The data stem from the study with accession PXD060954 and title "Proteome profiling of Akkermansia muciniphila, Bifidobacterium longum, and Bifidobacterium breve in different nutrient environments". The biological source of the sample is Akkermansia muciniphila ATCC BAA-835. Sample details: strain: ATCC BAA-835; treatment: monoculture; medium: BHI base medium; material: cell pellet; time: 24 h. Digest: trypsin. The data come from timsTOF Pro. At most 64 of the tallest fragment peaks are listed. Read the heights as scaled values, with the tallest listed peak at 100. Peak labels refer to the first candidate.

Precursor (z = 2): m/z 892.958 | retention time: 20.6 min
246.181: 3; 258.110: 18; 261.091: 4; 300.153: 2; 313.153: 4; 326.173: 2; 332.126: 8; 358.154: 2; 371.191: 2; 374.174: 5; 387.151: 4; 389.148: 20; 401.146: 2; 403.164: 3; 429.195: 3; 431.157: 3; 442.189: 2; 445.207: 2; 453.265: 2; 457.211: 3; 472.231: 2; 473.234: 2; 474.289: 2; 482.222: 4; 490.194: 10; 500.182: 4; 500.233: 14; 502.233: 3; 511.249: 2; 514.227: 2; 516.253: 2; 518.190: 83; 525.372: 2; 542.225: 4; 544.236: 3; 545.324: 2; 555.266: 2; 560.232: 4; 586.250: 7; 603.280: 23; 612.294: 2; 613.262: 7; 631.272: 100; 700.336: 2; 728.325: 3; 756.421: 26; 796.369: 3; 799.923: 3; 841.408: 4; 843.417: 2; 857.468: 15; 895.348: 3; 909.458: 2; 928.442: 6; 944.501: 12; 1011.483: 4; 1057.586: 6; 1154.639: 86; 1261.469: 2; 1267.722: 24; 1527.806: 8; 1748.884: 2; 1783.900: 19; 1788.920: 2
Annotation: y2+ 246.181, b3+ 258.110, internal ME 261.091, internal ADI 300.153, internal AME 332.126, internal MEL 374.174, b4+ 389.148, internal AAME 403.164, internal AMEL 445.207, internal ELPL 453.265, y4+ 474.289, a5+ 490.194, b5-H2O+ 500.182, internal PNADI 511.249, b5+ 518.190, y5+ 545.324, a6+ 603.280, b6-H2O+ 613.262, b6+ 631.272, a7+ 700.336, b7+ 728.325, y7+ 756.421, y15++ 799.923, b8+ 841.408, y8+ 857.468, b9+ 928.442, y9+ 944.501, b10-H2O+ 1011.483, y10+ 1057.586, y11+ 1154.639, y12+ 1267.722, y14+ 1527.806
Peptide call: DAAMELPLSTPNADIVK
Estimated confidence: secure
Next best: none
Modified residues: none
Molecular formula: C77H129N19O27S
Explained intensity: 81%
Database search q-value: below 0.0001
Source protein: Phenylalanine--tRNA ligase beta subunit (pheT, B2UP38)
Species: Akkermansia muciniphila
Observed mass: 1783.901 Da